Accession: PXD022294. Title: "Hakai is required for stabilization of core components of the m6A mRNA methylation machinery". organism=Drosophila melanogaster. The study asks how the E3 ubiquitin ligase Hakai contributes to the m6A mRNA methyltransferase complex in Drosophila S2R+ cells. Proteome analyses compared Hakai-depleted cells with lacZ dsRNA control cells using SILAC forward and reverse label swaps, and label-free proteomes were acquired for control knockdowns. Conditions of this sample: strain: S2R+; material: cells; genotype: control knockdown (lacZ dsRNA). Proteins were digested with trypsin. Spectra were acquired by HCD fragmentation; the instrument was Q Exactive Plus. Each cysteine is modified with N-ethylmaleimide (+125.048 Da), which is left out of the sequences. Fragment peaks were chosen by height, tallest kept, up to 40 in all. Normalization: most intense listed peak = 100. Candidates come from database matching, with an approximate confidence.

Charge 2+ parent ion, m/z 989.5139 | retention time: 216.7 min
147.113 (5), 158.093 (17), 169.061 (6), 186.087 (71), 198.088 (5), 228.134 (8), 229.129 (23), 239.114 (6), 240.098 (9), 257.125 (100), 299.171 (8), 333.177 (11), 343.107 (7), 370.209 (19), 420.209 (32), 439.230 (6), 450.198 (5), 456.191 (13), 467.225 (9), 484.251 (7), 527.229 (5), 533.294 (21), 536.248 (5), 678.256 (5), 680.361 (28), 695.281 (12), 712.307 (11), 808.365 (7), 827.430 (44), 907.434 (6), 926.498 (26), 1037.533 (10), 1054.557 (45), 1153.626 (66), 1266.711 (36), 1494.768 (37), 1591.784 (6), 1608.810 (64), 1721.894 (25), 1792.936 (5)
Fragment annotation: y1 +K = 147.113, y3 +GE = 333.177, y4 +S = 420.209, y5 +L = 533.294, y6 +F = 680.361, y7 +F = 827.430, y8 +V = 926.498, y9 +Q = 1054.557, y10 +V = 1153.626, y11 +I = 1266.711, y12 +C = 1494.768, y13 +N = 1608.810, y14 +L = 1721.894, y15 +A = 1792.936, b2 +NA = 186.087, b3 +A = 257.125, b4 +L = 370.209, b5 +N = 484.251, b6 +C = 712.307, y9-NH3 = 1037.533, y13-NH3 = 1591.784, b2-NH3 = 169.061, b3-H2O = 239.114, b3-NH3 = 240.098, b5-NH3 = 467.225, b6-NH3 = 695.281, b7-NH3 = 808.365, b8-NH3 = 907.434, a2 = 158.093, a3 = 229.129, internal-LN = 228.134, internal-ALN = 299.171, internal-NC = 343.107, internal-LNC = 456.191, internal-ALNC = 527.229
Possible peptides:
#1 NAALNCIVQVFFLSGEK | probable, 90%
Chemical formula: C90H140N22O26S; Monoisotopic mass: 1977.0030 Da; Error: +5.2 ppm; Bonds covered: 14 of 16; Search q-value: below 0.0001; Residues the ladder does not order: N1-A2, G15-E16